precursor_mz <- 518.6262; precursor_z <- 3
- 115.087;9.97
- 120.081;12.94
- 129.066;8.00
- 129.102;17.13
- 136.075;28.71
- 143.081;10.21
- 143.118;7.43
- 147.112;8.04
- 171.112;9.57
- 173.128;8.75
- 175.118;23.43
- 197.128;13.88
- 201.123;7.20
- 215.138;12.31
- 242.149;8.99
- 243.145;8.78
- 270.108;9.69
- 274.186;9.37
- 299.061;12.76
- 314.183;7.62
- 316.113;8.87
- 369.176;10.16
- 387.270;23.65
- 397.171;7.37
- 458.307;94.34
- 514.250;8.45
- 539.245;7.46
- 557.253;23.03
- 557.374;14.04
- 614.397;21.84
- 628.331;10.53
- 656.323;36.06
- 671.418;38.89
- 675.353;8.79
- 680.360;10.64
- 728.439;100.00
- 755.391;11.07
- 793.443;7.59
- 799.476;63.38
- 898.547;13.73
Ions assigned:
175.118,y1 +R
274.186,y2 +V
387.270,y3 +L
458.307,y4 +A
557.374,y5 +V
614.397,y6 +G
671.418,y7 +G
728.439,y8 +G
799.476,y9 +A
898.547,y10 +V
143.081,b2 +AA
242.149,b3 +V
557.253,b6 +EEG
656.323,b7 +V
755.391,b8 +V
539.245,b6-H2O
115.087,a2
628.331,a7
129.066,int AG
143.118,int AV-CO
171.112,int AV
316.113,int EEG
Assignment: AAVEEGVVAGGGVALVR, probability 0.99
Elemental formula: C67H116N20O22 | Theoretical neutral mass: 1552.8573 Da | Precursor error: -0.3 ppm | Explained intensity: 73% | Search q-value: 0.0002 | Measured neutral mass: 1552.857 Da | Residues whose order the peaks leave open: E4-G6

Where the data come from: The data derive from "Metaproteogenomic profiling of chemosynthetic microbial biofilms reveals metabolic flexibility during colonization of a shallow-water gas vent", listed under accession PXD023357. Recorded for this sample: organism: microbial mat metagenome (Epsilon- and Gammaproteobacteria); material: filamentous microbial biofilm; setting: shallow-water marine gas vent, about 3 m depth; extract: total protein, Laemmli buffer and urea, in-gel trypsin digest; method: label-free nanoLC-MS/MS, C18, Q Exactive HF, data-dependent acquisition. The proteins had been digested by trypsin.